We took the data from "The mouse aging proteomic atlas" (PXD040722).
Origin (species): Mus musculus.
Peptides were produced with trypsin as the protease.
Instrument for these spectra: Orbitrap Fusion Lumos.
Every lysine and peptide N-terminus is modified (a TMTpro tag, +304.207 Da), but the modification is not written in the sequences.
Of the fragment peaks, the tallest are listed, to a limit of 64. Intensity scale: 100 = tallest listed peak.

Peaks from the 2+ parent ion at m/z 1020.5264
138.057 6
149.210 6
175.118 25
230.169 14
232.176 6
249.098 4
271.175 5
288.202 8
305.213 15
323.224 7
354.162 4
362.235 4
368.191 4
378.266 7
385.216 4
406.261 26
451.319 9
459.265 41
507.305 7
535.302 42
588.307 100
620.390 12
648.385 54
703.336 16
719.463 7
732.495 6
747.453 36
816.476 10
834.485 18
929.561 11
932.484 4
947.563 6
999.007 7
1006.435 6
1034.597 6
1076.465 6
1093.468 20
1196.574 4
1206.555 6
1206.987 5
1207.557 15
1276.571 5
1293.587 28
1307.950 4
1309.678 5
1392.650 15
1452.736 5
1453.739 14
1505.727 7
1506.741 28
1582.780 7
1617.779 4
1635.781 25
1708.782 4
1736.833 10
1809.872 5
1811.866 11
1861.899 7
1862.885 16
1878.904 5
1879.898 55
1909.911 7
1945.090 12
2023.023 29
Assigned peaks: 175.118 [y1 +R] | 288.202 [y2 +L] | 459.265 [y4 +GN] | 588.307 [y5 +E] | 703.336 [y6 +D] | 1006.435 [y9 +SSE] | 1093.468 [y10 +S] | 1206.555 [y11 +I] | 1293.587 [y12 +S] | 1392.650 [y13 +V] | 1505.727 [y14 +L] | 406.261 [b1 +T] | 535.302 [b2 +E] | 648.385 [b3 +L] | 747.453 [b4 +V] | 834.485 [b5 +S] | 947.563 [b6 +I] | 1034.597 [b7 +S] | 1452.736 [b11] | 271.175 [y2-NH3] | 385.216 [y3-NH3] | 816.476 [b5-H2O] | 929.561 [b6-H2O] | 378.266 [a1] | 507.305 [a2] | 620.390 [a3] | 719.463 [a4] | 305.213 [cleaved tag]
Assignment: TELVSISSSEDEGNLR
Conf.: secure
Alternative assignments: none
Calculated mass: 2039.0343 Da | Share of listed intensity explained: 60% | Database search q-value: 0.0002 | From protein: Microtubule-actin cross-linking factor 1, isoforms 1/2/3/4 (Macf1, Q9QXZ0)